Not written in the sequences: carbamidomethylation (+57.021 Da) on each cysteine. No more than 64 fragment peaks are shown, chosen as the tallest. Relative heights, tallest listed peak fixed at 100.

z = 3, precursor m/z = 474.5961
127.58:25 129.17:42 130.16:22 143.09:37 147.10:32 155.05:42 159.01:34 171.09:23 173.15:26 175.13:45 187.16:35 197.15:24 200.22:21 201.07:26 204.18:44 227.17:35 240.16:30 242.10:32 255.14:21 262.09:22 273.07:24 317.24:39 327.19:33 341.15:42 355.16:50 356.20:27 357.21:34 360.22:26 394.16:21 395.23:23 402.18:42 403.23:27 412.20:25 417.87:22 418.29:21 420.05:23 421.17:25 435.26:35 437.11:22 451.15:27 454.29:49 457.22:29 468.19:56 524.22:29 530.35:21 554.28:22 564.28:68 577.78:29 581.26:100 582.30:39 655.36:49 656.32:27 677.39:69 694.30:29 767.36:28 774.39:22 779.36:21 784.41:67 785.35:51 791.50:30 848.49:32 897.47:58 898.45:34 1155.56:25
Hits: {"IGPGSLIENSHIGK": "99%"}
Elemental formula: C62H104N18O20
Error: -0.7 ppm
Protein: Bifunctional protein GlmU (glmU, Q118R6)
Protein positions: 298-311
Organism: Trichodesmium erythraeum
Measured neutral mass: 1420.766 Da
Stretches of unproven order: I1-G2, G4-S5, N9-S10
Interpreted peaks: 147.10 [y1]; 204.18 [y2]; 317.24 [y3]; 454.29 [y4]; 655.36 [y6]; 784.41 [y7]; 897.47 [y8]; 577.78 [y11²⁺]; 417.87 [y12³⁺]; 171.09 [b2]; 412.20 [b5]; 129.17 [y1-H2O]; 524.22 [y5-NH3]; 394.16 [b5-H2O]; 143.09 [a2]; 240.16 [a3]; 767.36 [b8 or y7-NH3]; 656.32 [y6 isotope]; 898.45 [y8 isotope]

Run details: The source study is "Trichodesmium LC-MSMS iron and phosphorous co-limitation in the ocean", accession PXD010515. The biological material was derived from Trichodesmium erythraeum IMS101. Sample conditions: strain: IMS101. Proteins were proteolysed with trypsin. Tandem mass spectra were obtained on Orbitrap Fusion. Fragments were measured at unit resolution, so match them within 0.5 m/z.